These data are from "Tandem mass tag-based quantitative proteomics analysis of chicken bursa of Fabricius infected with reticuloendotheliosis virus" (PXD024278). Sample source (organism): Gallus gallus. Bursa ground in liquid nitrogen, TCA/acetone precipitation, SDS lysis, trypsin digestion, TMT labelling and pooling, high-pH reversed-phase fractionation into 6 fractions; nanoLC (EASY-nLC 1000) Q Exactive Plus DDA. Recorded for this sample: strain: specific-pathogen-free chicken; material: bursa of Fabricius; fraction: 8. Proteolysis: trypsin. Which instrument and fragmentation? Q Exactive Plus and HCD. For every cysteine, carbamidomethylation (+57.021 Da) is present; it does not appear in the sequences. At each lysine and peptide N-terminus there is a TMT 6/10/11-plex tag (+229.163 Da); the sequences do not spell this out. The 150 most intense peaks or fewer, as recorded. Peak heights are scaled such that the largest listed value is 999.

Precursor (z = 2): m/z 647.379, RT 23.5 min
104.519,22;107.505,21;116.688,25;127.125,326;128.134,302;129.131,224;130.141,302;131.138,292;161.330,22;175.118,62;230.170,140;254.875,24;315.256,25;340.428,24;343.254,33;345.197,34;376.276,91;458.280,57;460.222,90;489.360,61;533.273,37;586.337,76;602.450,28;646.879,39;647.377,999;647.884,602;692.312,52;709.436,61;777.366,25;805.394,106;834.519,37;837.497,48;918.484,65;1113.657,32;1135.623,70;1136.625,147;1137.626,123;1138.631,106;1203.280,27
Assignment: DDTMLLK - very strong, 98%
PTMs: only the fixed ones
Chemical formula: C51[13C]8H102N10[15N]2O17S
Theoretical neutral mass: 1292.7416 Da
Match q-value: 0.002
From protein: 60 kDa heat shock protein, mitochondrial (HSPD1, Q5ZL72)
Residues: 353-359
Precursor neutral mass: 1292.743 Da
Residues whose order the peaks leave open: T3-M4
Fragment annotation:
| m/z | ion |
|---|---|
| 647.377 | prec++ |
| 647.884 | prec++ iso1 |
| 127.125 | tag reporter |
| 130.141 | tag reporter |
| 128.134 | tag reporter |
| 131.138 | tag reporter |
| 129.131 | tag reporter |
| 230.170 | intact tag |
| 805.394 | b5 |
| 376.276 | y1 |
| 460.222 | b2 |
| 918.484 | b6 |
| 489.360 | y2 |
| 692.312 | b4 |
| 834.519 | y5 |
| 533.273 | a3 |
| 345.197 | b1 |
| 602.450 | y3 |